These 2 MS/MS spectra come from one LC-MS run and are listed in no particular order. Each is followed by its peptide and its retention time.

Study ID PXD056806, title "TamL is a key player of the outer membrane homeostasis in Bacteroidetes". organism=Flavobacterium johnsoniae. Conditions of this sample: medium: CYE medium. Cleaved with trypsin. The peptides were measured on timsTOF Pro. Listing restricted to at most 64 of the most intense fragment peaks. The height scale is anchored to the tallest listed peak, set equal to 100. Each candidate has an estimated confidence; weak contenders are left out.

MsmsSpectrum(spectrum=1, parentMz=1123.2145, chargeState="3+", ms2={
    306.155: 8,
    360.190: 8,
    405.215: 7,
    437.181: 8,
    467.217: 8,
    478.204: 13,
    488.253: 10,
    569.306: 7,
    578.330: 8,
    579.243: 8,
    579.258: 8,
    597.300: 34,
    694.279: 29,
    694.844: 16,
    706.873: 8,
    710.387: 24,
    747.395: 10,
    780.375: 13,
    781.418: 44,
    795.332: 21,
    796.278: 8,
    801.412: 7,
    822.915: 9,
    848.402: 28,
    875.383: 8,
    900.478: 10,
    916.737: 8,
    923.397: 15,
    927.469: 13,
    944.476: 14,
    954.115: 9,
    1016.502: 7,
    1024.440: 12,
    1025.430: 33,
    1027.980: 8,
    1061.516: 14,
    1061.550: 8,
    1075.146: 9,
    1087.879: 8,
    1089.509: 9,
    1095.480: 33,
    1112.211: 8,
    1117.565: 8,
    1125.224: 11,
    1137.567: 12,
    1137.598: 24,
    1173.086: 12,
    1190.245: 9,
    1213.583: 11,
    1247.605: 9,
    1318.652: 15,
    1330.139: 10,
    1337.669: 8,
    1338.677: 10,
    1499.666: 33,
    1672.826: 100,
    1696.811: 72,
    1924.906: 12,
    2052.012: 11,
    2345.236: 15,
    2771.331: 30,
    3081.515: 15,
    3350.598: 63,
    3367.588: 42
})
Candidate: ATNPNVLAYNSTAAGNIPVYQLATQTDTN[Deamidated]GMR [95%]
Explained peaks: 306.155 = y2 | 478.204 = y4 | 579.258 = y5 | 694.279 = y6 | 795.332 = y7 | 923.397 = y8 | 1024.440 = y9 | 1095.480 = y10 | 1499.666 = y13 | 848.402 = y15++ | 1061.516 = y20++ | 2771.331 = y26 | 3081.515 = y29 | 597.300 = b6 | 710.387 = b7 | 781.418 = b8 | 944.476 = b9 | 1672.826 = b17 | 927.469 = b9-NH3 | 569.306 = a6 | 360.190 = PVY internal | 405.215 = YQL internal | 488.253 = PVYQ internal
RT: 74.7 min

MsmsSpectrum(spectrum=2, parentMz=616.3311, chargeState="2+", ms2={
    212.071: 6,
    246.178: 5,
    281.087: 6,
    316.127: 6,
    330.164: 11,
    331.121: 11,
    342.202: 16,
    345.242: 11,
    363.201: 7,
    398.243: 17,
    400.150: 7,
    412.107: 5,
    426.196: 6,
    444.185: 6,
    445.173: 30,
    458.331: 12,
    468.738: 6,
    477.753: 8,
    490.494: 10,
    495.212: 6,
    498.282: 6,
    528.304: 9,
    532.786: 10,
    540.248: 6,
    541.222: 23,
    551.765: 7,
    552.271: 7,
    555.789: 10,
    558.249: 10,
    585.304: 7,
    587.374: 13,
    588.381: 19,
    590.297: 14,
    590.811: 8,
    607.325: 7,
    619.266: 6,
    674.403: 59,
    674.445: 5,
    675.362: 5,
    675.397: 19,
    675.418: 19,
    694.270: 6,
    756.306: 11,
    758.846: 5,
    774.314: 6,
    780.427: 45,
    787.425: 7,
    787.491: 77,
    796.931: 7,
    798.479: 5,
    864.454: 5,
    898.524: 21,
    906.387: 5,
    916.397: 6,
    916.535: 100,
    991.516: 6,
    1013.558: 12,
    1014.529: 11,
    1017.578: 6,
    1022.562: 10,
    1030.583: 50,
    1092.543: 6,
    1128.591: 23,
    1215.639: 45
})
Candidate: NSNELSEIVVK [99%]
Explained peaks: 246.178 = y2 | 458.331 = y4 | 587.374 = y5 | 674.403 = y6 | 787.491 = y7 | 916.535 = y8 | 1030.583 = y9 | 316.127 = b3 | 445.173 = b4 | 558.249 = b5 | 774.314 = b7 | 898.524 = y8-H2O | 1013.558 = y9-NH3 | 540.248 = b5-H2O | 541.222 = b5-NH3 | 756.306 = b7-H2O | 607.325 = precursor-H2O++ | 330.164 = ELS internal | 331.121 = SNE internal | 342.202 = EIV internal
RT: 49.9 min